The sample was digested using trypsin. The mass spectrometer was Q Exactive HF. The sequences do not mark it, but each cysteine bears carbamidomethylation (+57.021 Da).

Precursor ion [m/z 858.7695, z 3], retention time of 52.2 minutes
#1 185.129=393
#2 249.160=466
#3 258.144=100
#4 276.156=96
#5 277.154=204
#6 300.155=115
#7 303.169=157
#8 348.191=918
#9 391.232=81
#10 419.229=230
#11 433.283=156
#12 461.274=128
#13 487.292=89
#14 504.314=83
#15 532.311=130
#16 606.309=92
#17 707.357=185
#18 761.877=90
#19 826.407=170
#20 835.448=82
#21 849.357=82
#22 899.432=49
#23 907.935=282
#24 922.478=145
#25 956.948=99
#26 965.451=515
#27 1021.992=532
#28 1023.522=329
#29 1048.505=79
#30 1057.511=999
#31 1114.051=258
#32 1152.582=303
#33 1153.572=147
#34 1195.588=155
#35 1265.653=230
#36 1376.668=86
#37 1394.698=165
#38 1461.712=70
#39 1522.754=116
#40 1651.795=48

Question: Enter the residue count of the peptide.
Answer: 23 amino acid residues.

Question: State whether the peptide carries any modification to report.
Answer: No, none to report.

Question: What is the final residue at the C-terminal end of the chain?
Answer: Lysine, K.

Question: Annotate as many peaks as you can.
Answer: y2 +EK = 276.16; y9 = 922.48; y10 +T = 1023.52; y11 +E = 1152.58; y12 +L = 1265.65; y13 +E = 1394.70; y14 +Q = 1522.75; y14²⁺ = 761.88; y15 +E = 1651.80; y15²⁺ = 826.41; y16²⁺ +Y = 907.94; y17²⁺ +D = 965.45; y18²⁺ +L = 1021.99; y19²⁺ +A = 1057.51; y20²⁺ +I = 1114.05; y21²⁺ +Y = 1195.59; b2 +LA = 185.13; b3 +Y = 348.19; b4 +I = 461.27; b5 +A = 532.31; y2-H2O = 258.14; y13-H2O = 1376.67; y16-NH3²⁺ = 899.43; y17-NH3²⁺ = 956.95; b19-NH3²⁺ = 1048.51; a4 = 433.28; a5 = 504.31; internal YI-CO = 249.16; internal YI = 277.15; internal ALD = 300.16; internal AYIA = 419.23

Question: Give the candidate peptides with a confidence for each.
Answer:
- LAYIALDYEQELETAKSSSSVEK (0.99)